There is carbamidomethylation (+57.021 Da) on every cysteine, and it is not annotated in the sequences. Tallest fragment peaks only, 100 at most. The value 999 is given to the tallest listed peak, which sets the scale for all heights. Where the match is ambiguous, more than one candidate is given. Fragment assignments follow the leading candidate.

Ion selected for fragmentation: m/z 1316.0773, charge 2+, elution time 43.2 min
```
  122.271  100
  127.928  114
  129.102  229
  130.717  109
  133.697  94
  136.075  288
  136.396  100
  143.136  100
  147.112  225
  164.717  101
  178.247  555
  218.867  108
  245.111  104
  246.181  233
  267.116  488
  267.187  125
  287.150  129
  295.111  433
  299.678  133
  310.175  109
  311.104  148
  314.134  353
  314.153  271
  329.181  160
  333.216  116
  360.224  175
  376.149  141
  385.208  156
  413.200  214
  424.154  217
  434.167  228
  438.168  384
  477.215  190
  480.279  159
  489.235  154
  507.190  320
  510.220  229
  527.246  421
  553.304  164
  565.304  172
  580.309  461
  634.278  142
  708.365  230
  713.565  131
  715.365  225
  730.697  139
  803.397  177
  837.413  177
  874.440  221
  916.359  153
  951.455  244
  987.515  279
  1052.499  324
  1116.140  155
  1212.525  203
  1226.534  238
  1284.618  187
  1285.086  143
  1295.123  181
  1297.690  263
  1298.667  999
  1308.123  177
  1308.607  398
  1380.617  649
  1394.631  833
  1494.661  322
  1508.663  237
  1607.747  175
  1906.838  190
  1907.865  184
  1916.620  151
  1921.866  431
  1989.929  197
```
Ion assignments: -
Top hit: no reliable match
Observed mass: 2630.140 Da

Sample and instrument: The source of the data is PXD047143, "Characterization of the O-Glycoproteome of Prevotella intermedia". Origin (species): Prevotella intermedia ATCC 25611 = DSM 20706. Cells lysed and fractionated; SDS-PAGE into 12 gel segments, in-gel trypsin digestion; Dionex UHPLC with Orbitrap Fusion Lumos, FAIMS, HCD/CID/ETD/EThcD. Recorded for this sample: strain: ATCC 25611. Peptides were generated by digestion with trypsin. What were the spectra measured on? Orbitrap Fusion Lumos.